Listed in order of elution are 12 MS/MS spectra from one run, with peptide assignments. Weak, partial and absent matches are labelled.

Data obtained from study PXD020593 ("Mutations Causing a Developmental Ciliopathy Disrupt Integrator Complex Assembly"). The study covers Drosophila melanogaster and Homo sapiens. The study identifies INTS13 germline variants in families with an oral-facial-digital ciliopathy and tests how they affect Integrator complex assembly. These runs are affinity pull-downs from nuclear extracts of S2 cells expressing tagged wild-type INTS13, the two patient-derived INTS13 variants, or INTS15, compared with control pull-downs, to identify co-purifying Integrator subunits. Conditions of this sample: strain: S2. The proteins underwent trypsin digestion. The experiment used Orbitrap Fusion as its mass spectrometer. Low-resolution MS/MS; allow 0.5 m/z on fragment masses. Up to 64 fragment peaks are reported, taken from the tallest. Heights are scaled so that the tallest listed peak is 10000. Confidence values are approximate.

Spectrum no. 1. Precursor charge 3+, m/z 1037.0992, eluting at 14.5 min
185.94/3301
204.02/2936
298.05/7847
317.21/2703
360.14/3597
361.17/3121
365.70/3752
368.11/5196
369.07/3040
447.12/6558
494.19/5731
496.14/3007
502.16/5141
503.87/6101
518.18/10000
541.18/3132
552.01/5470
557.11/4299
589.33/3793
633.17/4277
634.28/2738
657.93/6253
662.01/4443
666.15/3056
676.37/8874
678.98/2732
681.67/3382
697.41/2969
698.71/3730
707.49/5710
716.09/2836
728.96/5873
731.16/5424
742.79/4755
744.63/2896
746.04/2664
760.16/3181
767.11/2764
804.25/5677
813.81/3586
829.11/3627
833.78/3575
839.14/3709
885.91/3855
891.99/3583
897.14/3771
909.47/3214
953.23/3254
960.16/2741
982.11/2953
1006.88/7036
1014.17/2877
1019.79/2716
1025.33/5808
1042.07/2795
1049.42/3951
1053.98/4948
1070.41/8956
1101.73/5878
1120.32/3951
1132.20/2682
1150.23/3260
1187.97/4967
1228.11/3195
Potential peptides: no reliable match
Measured neutral mass: 3108.276 Da

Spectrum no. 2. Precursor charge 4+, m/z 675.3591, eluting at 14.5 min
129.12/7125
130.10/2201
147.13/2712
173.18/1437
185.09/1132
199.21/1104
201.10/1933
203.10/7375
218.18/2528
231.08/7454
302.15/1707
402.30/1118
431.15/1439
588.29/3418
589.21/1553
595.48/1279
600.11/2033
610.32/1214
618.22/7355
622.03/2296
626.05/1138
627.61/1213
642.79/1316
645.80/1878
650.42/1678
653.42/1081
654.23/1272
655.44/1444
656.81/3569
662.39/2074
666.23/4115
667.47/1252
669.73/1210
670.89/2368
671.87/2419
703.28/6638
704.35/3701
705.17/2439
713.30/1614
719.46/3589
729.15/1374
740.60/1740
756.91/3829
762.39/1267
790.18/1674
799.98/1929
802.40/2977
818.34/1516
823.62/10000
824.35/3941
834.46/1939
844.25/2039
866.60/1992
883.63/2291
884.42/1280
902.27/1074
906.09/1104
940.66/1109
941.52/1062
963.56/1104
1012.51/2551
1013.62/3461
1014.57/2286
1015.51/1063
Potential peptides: not identified
Measured neutral mass: 2697.407 Da

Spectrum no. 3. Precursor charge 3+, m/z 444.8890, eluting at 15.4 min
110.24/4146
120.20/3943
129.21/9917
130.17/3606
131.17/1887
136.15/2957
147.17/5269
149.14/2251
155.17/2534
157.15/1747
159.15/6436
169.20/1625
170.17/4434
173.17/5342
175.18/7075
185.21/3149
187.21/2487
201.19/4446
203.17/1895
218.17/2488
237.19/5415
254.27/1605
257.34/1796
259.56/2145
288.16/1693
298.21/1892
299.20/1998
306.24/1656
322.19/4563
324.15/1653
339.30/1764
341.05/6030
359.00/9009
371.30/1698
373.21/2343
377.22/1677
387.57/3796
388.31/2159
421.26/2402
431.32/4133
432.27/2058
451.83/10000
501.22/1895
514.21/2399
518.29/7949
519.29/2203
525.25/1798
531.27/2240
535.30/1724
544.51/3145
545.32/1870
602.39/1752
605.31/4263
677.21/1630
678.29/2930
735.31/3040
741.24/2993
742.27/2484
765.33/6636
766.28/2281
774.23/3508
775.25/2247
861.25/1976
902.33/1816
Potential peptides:
#1 GTLSLSPYHSDR - secure
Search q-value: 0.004; Measured neutral mass: 1331.645 Da
Fragment annotation: Imm-H (110.24); Imm-Y (136.15); y1-H2O (157.15); b2 (159.15); y1 (175.18); y5++ (339.30); b4 (359.00); y3 (377.22); y6++ (387.57); y7++ (431.32); y4 (514.21); y9++ (531.27); y5 (677.21); y6 (774.23); y6 13C (775.25); y7 (861.25)

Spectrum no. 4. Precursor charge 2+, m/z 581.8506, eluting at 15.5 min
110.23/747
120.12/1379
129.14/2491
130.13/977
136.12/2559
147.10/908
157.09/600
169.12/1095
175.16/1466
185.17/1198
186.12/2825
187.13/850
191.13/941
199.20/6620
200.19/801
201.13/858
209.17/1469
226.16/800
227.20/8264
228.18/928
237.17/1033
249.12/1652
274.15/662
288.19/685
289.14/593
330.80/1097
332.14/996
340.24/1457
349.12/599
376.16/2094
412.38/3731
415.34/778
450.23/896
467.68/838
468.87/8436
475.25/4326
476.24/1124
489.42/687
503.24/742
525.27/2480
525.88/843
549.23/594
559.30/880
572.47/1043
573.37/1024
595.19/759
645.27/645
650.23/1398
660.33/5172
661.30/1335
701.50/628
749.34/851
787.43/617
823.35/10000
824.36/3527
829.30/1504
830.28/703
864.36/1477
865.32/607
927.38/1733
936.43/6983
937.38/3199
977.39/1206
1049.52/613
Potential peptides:
#1 ILLYDNKKR - favoured
Measured neutral mass: 1161.687 Da
Fragment annotation: Imm-Y (136.12); y1-H2O (157.09); y1 (175.16); a2 (199.20); b2-H2O (209.17); b2 (227.20); y5++ (330.80); b3 (340.24); y6++ (412.38); y7++ (468.87); b4 (503.24); y8++ (525.27); y5 (660.33); y5 13C (661.30); y6 (823.35); y6 13C (824.36); y7 (936.43); y7 13C (937.38); y8 (1049.52)

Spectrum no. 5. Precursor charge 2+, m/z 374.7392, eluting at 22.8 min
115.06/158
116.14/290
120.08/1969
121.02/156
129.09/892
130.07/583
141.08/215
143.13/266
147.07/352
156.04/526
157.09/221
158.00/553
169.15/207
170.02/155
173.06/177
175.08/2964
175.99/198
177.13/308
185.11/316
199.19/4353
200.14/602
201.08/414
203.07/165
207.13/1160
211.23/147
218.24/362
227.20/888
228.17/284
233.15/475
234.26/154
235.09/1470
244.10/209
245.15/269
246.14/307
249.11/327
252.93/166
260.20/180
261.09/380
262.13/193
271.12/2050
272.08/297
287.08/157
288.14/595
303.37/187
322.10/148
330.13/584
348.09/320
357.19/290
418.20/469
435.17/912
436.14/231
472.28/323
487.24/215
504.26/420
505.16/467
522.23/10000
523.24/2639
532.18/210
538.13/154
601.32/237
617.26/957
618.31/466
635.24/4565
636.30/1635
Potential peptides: not identified
Measured neutral mass: 747.464 Da

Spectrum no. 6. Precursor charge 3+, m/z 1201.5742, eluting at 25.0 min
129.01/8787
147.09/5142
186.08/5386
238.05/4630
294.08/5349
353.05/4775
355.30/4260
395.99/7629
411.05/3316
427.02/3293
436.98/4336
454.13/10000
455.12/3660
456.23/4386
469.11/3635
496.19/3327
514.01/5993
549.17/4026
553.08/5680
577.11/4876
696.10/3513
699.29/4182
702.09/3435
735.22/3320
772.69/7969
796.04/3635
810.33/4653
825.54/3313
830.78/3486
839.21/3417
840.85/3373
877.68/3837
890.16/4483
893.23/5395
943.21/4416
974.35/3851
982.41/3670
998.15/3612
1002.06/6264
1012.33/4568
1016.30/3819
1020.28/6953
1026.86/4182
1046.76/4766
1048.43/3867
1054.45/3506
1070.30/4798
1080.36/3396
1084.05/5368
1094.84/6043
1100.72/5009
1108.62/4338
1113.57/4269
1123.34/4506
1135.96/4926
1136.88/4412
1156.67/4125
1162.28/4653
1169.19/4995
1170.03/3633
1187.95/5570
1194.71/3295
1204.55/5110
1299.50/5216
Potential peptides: unidentified
Measured neutral mass: 3601.701 Da

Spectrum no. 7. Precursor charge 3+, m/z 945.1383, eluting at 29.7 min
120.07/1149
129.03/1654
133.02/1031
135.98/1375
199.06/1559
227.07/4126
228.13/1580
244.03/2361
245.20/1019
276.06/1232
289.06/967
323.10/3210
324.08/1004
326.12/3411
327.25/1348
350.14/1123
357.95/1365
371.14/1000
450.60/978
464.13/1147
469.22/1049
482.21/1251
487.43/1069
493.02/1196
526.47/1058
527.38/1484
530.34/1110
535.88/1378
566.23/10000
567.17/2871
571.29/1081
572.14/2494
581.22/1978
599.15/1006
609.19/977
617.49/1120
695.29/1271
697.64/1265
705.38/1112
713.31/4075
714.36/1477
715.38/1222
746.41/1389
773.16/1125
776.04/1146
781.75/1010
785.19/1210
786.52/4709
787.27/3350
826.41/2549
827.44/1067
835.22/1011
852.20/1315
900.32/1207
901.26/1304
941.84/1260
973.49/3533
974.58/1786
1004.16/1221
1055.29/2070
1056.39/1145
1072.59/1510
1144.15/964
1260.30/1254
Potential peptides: unknown
Measured neutral mass: 2832.393 Da

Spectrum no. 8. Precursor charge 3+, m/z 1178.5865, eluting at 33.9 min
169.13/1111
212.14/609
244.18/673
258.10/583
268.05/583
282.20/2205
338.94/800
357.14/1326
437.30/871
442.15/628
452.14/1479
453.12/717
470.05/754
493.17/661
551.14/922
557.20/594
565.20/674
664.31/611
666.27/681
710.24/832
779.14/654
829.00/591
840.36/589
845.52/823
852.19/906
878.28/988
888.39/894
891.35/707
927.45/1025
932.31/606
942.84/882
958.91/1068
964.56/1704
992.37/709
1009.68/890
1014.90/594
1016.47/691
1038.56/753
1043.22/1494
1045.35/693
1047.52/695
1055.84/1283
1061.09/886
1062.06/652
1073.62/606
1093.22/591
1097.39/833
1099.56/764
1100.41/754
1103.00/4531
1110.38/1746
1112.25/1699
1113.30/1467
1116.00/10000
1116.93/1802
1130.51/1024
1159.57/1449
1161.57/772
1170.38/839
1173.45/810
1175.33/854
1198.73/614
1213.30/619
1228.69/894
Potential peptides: no peptide assigned
Measured neutral mass: 3532.738 Da

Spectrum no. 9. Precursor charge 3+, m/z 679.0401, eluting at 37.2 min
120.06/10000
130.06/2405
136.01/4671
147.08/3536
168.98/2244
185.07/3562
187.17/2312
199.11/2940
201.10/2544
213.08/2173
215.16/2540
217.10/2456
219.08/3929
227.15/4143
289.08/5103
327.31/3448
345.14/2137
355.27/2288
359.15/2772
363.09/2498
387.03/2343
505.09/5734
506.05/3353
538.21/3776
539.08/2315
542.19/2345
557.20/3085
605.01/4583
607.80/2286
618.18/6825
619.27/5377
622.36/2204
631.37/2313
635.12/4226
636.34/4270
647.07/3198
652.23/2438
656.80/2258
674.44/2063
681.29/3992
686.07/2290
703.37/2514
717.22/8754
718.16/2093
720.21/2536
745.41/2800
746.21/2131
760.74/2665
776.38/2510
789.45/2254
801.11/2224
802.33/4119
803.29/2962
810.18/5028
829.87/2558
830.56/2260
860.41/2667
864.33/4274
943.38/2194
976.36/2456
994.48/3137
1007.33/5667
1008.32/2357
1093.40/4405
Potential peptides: no confident match
Measured neutral mass: 2034.098 Da

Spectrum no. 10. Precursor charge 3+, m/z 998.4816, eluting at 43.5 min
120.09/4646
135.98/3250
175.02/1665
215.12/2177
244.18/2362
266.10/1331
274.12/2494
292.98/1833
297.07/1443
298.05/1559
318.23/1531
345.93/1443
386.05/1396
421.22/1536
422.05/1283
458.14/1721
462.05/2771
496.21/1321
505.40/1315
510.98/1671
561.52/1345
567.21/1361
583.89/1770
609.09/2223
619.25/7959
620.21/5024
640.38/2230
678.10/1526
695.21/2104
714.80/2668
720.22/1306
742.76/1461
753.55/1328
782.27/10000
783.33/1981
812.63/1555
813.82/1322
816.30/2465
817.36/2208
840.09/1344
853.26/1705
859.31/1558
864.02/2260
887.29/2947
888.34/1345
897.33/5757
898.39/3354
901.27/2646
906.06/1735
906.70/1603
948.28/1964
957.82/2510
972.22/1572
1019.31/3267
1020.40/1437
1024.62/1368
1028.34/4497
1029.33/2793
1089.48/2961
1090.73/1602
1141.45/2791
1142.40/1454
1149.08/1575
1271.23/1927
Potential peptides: not identified
Measured neutral mass: 2992.423 Da

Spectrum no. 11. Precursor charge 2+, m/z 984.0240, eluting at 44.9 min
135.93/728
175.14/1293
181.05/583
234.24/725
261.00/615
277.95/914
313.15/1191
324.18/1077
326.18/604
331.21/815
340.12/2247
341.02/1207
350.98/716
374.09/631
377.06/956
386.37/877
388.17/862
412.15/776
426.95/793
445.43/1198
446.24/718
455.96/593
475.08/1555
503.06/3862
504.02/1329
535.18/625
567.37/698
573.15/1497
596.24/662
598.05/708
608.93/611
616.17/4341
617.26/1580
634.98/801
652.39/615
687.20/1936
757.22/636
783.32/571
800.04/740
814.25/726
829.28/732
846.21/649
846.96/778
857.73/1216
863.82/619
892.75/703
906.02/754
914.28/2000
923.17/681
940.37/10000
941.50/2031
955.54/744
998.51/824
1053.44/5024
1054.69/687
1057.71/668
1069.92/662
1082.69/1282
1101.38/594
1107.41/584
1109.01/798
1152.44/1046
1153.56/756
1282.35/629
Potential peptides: unidentified
Measured neutral mass: 1966.033 Da

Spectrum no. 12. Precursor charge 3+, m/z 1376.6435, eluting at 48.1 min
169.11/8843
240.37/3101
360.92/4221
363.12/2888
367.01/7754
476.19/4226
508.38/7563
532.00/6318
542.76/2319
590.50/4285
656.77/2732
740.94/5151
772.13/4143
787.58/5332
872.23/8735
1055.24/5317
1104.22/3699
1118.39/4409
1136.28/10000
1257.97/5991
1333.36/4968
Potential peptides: unassigned
Measured neutral mass: 4126.909 Da